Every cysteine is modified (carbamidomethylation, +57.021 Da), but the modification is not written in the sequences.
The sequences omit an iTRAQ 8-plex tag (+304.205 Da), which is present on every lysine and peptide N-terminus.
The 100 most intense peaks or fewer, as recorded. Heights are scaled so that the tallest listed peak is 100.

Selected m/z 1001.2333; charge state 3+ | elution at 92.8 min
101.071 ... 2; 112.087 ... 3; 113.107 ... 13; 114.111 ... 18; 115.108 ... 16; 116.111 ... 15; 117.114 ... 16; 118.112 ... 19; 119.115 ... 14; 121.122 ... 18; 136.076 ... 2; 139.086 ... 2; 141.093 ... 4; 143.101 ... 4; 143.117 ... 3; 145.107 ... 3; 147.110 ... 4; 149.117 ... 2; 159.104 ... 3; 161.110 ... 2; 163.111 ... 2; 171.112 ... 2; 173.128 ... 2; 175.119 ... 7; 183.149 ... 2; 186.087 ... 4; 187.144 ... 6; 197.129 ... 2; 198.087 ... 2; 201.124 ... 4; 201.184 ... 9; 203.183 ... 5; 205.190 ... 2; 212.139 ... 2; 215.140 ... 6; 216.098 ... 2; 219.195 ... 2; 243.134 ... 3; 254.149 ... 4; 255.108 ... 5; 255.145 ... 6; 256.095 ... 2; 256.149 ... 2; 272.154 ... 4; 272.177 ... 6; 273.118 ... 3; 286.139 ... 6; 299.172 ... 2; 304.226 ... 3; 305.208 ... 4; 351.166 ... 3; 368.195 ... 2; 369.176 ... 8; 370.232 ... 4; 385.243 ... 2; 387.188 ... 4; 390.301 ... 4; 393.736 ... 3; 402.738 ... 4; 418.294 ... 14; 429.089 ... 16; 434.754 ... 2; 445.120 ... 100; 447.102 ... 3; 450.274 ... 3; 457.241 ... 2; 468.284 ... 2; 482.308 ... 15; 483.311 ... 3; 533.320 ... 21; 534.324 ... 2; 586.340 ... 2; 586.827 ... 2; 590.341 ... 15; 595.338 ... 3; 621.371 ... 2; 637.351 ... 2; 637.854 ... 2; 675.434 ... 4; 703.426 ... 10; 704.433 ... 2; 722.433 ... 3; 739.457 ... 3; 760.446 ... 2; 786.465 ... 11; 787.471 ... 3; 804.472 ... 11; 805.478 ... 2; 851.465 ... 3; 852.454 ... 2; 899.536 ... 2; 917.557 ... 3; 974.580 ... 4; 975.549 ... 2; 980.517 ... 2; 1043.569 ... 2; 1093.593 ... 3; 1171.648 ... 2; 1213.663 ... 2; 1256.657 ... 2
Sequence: IDGITIGQSLAILEYLEETRPIPR (very high)
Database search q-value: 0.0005; Protein: Maleylacetoacetate isomerase (Gstz1, P57113); Position in protein: 64-87; Neutral mass: 3000.678 Da; Order not shown by the fragments: Q8-E14, Y15-E17, T19-R20, P21-I22
Fragment matches: b2 (533.320) | tag reporter (118.112) | tag reporter (114.111) | tag reporter (121.122) | tag reporter (115.108) | tag reporter (117.114) | tag reporter (116.111) | y4 (482.308) | b3 (590.341) | tag reporter (119.115) | b1 (418.294) | tag reporter (113.107) | b5 (804.472) | b5-H2O (786.465) | b4 (703.426) | y1 (175.119) | int(DGI) (286.139) | y2-NH3 (255.145) | y2 (272.177) | int(GQS-H2O) (255.108) | y6^2 (370.232) | a4 (675.434) | int(DGIT) (387.188) | tag ion (305.208) | a1 (390.301) | b7 (974.580) | y4 isotope (483.311) | y6 (739.457) | b6 (917.557) | y7-NH3 (851.465) | b5-H2O isotope (787.471) | y9-NH3 (1093.593) | R-NH3 immonium (112.087) | y6-NH3 (722.433) | int(GQS) (273.118) | y7^2 (434.754) | y10-NH3 (1256.657) | y8-NH3 (980.517) | b6-H2O (899.536) | b9-H2O (1171.648) | y10^2 isotope (637.854) | int(IGQ) (299.172) | y5-NH3 (621.371) | b2 isotope (534.324) | Y immonium (136.076) | y7-NH3 isotope (852.454) | y10^2 (637.351) | Q immonium (101.071) | int(GITI) (385.243) | b5 isotope (805.478) | y2-NH3 isotope (256.149) | b4 isotope (704.433)

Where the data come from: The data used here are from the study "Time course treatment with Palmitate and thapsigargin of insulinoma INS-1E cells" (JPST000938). The sample analysed here came from Rattus rattus. Recorded for this sample: material: INS-1E insulinoma cells; strain: INS-1E. Proteins were subjected to digestion with trypsin. Instrument = LTQ Orbitrap Velos; fragmentation = HCD.